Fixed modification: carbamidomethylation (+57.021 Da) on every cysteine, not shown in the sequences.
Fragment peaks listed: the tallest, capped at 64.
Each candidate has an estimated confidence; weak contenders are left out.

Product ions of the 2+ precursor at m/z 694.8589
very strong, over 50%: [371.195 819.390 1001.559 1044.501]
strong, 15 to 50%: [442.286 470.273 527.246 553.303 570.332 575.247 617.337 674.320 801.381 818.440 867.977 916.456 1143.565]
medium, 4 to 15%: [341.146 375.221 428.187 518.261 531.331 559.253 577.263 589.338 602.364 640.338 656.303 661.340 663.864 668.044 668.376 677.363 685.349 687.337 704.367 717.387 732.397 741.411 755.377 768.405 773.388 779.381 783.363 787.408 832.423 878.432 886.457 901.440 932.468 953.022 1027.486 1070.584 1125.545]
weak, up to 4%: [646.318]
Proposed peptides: {"LEQVFSDPQVLN": "high"}
Molecular formula: C62H97N15O21
Calculated mass: 1387.6983 Da
Error: +3.5 ppm
Intensity explained: 56%
Backbone bonds with an ion: 8 of 11
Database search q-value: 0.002
Residues whose order the peaks leave open: L1-Q3, L11-N12
Explained peaks: 570.33 y5, 685.35 y6 +D, 371.20 b3 +LEQ, 470.27 b4 +V, 617.34 b5 +F, 704.37 b6 +S, 819.39 b7 +D, 916.46 b8 +P, 1044.50 b9 +Q, 1143.57 b10 +V, 553.30 y5-NH3, 755.38 y7-NH3, 901.44 y8-H2O, 687.34 b6-NH3, 801.38 b7-H2O, 1027.49 b9-NH3, 1125.55 b10-H2O, 589.34 a5, 341.15 DPQ internal

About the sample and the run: The biological source of the sample is Arabidopsis thaliana. The sample: strain: Col-0; time: 2.5 weeks growth; medium: soil, 16 hour photoperiod. Enzymatic digestion was performed using trypsin. The mass spectrometer used for acquisition was Q Exactive.